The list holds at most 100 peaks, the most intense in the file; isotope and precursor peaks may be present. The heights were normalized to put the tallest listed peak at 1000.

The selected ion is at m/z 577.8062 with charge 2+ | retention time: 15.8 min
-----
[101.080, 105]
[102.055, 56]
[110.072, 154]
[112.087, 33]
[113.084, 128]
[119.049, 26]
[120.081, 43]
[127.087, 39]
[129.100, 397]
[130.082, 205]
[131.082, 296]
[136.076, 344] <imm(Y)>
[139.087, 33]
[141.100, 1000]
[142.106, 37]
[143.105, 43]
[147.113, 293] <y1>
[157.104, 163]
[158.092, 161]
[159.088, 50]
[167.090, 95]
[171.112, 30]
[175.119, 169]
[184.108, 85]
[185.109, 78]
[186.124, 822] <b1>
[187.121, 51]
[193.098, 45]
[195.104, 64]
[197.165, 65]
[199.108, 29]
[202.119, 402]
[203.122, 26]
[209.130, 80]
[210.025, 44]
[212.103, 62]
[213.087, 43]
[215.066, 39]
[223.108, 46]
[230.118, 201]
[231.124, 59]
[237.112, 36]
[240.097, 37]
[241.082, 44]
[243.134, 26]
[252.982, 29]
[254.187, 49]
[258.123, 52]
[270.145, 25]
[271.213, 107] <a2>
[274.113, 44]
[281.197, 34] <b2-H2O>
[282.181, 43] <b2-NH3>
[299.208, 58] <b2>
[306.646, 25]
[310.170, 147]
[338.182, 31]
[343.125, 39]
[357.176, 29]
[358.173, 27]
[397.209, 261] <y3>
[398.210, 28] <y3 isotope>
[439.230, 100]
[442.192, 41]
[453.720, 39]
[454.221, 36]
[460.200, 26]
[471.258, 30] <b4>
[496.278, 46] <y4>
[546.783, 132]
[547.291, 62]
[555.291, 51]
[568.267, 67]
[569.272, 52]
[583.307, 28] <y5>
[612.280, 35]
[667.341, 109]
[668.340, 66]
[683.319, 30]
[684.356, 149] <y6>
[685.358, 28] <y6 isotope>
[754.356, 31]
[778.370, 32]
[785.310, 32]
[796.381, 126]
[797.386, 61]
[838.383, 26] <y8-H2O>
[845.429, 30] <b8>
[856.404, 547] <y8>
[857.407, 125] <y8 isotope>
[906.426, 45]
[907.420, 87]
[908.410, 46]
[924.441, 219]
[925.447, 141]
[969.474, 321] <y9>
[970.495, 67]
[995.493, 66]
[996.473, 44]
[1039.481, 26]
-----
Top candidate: [Carbamidomethyl]-KIGDTSVSYK (0.75) / K[Carbamidomethyl]IGDTSVSYK (0.15)
The site of the modification is ambiguous.
Source protein: Lamin-B1 (LMNB1, P20700)
Position in protein: 474-483
Protein's organism: Homo sapiens
Observed mass: 1153.598 Da

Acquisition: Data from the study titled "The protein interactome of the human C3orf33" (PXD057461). Source species: Homo sapiens. Conditions of this sample: strain: U2OS; material: cells; genotype: stable expression of 3xFlag-tagged C3orf33; treatment: anti-Flag affinity purification; medium: DMEM high glucose with 10% FBS; extract: anti-Flag bead eluate (3xFlag peptide competition). Cleaved with trypsin. Acquisition instrument: Q Exactive.